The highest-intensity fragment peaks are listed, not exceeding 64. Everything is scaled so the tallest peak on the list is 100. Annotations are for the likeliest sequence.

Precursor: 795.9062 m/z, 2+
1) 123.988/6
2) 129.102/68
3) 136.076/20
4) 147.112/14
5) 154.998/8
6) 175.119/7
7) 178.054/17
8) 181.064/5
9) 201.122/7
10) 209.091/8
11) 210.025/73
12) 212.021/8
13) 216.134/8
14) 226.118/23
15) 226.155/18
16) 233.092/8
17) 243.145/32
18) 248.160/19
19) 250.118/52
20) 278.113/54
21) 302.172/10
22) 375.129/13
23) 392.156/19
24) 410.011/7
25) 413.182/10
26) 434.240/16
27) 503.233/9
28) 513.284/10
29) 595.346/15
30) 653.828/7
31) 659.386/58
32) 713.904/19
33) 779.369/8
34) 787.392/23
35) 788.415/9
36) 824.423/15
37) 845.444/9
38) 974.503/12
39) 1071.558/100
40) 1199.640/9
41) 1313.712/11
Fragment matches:
147.112,y1
248.160,y2
434.240,y3
659.386,y5
788.415,y6
974.503,y7
1071.558,y8
1199.640,y9
1313.712,y10
278.113,b2
392.156,b3
129.102,y1-H2O
375.129,b3-NH3
503.233,b4-NH3
250.118,a2
787.392,precursor-NH3 2+
226.155,int. KP
243.145,int. NK
413.182,int. PWE
513.284,int. PKWT
136.076,immonium Y
Call: NYNKPWEPKWTK (almost certain, 99%)
PTMs: none | Calculated monoisotopic mass: 1589.7991 Da | Precursor error: -0.8 ppm | Explained intensity: 68% | Cleavages seen: 9 of 11 | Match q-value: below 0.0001 | Source protein: ATP synthase F(0) complex subunit 8 (MT-ATP8, P03928) | Measured neutral mass: 1589.798 Da | Residues the ladder does not order: N1-Y2, P8-K9

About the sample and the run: The study covers Homo sapiens and Mus musculus. Protease for the digest: trypsin. The instrument used was Q Exactive.